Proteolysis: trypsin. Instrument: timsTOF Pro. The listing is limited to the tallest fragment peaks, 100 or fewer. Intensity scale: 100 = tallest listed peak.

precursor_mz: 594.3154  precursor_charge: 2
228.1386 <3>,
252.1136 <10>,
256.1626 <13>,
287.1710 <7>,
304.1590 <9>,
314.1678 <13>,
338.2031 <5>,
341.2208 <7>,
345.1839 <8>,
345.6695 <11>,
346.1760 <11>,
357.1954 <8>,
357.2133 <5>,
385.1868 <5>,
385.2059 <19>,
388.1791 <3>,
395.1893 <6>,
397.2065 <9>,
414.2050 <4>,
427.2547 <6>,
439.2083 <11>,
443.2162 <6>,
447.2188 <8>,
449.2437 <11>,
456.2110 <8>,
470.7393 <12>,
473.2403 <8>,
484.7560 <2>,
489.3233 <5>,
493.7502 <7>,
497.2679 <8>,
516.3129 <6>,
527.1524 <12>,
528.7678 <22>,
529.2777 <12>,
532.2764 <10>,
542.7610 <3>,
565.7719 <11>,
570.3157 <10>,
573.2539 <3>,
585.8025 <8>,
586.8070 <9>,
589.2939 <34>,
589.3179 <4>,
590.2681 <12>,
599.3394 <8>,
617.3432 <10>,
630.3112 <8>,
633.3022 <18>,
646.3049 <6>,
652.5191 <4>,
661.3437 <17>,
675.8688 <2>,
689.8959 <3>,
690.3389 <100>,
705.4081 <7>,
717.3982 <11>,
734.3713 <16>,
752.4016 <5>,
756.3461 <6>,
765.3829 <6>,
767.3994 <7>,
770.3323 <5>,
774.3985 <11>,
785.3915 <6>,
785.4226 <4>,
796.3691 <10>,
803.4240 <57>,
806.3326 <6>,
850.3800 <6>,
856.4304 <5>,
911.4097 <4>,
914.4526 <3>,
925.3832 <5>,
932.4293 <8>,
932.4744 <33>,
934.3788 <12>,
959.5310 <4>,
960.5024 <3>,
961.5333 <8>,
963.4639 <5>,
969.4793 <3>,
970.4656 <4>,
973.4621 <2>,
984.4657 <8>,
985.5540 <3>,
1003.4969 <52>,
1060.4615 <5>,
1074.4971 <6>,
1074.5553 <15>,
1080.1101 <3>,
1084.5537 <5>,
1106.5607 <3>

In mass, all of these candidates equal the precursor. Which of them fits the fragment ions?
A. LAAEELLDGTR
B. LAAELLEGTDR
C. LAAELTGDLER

Which one? C, LAAELTGDLER. The matched b and y ions number 6 for A, 8 for B and 12 for C.

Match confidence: high, 99%
Peaks accounted for:
256.1626,b3+
304.1590,y2+
314.1678,int. AEL
345.6695,y6++
357.2133,a4+
385.2059,b4+
493.7502,y9-NH3++
528.7678,y10-H2O++
532.2764,y4+
585.8025,parent-NH3++
589.2939,y5+
599.3394,b6+
690.3389,y6+
785.4226,y7-H2O+
803.4240,y7+
914.4526,y8-H2O+
932.4744,y8+
1003.4969,y9+
1074.5553,y10+